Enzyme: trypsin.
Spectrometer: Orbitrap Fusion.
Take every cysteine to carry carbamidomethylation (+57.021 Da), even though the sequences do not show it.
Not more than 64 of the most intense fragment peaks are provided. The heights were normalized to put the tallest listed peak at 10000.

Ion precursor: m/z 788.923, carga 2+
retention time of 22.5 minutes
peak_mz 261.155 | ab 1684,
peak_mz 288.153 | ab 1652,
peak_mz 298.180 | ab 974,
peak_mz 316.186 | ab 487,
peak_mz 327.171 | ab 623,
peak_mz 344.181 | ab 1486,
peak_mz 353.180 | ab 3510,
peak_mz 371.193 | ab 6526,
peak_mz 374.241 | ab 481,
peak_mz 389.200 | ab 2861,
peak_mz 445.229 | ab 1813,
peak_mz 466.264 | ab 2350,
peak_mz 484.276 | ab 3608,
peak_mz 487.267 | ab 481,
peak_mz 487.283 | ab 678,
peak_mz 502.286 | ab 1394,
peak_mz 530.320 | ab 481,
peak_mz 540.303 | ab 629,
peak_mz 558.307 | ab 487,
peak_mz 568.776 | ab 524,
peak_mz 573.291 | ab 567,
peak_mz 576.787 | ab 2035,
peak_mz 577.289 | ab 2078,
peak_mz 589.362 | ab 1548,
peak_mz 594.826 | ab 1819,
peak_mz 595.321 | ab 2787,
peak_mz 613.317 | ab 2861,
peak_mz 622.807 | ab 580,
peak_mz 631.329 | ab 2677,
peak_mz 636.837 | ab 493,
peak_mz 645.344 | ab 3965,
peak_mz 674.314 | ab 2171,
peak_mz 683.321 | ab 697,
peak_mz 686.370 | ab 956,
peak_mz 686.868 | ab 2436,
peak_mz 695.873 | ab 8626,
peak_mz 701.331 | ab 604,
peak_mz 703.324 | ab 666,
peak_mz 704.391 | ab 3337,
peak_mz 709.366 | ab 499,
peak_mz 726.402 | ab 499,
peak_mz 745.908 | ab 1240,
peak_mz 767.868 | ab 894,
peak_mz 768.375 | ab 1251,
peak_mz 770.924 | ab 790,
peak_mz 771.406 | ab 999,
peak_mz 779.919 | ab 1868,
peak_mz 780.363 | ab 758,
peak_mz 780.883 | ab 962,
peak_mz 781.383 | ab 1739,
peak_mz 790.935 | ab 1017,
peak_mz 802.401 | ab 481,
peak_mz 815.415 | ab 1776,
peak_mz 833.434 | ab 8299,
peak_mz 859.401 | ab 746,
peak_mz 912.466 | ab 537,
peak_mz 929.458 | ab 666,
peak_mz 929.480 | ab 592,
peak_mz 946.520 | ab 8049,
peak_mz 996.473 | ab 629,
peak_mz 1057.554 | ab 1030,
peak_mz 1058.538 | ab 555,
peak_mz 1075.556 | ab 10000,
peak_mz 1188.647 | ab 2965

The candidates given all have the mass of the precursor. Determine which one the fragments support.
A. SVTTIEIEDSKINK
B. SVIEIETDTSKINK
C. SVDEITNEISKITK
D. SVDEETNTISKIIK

Answer: A (SVTTIEIEDSKINK). Counting the matched b and y ions gives 15 for A, 4 for B, 1 for C and 1 for D.

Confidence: firm
Marked peaks:
261.155 y2
288.153 b3
316.186 int(TTI)
344.181 int(TIE)
371.193 b4-H2O
374.241 y3
389.200 b4
445.229 int(TTIE)
484.276 b5-H2O
502.286 b5
589.362 y5
594.826 y10++
613.317 b6-H2O
631.329 b6
636.837 y11-NH3++
645.344 y11++
686.868 y12-H2O++
695.873 y12++
704.391 y6
726.402 b7-H2O
779.919 precursor-H2O++
815.415 y7-H2O
833.434 y7
929.480 y8-NH3
946.520 y8
1057.554 y9-H2O
1058.538 y9-NH3
1075.556 y9
1188.647 y10